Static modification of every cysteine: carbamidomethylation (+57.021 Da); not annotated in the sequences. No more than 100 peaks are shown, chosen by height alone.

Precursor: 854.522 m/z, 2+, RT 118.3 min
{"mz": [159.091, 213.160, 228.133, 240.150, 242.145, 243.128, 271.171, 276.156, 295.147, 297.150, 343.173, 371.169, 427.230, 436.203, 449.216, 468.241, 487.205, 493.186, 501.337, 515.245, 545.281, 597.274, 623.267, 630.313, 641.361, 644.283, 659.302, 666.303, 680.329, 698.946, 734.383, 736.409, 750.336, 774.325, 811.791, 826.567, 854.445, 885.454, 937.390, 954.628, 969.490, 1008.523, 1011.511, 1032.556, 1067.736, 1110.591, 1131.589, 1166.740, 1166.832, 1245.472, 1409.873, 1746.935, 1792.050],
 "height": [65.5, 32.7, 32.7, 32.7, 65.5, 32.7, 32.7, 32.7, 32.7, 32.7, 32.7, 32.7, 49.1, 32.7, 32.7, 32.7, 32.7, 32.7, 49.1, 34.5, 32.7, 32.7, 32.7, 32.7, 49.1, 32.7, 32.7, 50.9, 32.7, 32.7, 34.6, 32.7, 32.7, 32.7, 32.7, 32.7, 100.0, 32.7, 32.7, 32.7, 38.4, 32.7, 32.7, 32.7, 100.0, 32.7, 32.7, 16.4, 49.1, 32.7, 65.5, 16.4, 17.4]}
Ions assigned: 228.133 [b3], 501.337 [y4], 736.409 [b8-H2O], 826.567 [y7], 954.628 [y8], 1067.736 [y9], 1409.873 [y12]
Top candidate: GGIADQVLQIVILQIK, 90%
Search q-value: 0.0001 | Measured neutral mass: 1707.029 Da | Order not shown by the fragments: G1-I3, D5-V7, I10-I12, L13-K16

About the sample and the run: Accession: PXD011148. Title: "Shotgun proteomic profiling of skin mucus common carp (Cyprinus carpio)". The sample derives from Cyprinus carpio. Sample details: material: skin mucus; treatment: Ichthyophthirius multifiliis exposure by cohabitation; time: 1 day post-exposure; group: exposed 1 day. The proteins had been digested by trypsin. MS/MS acquired on TripleTOF 5600.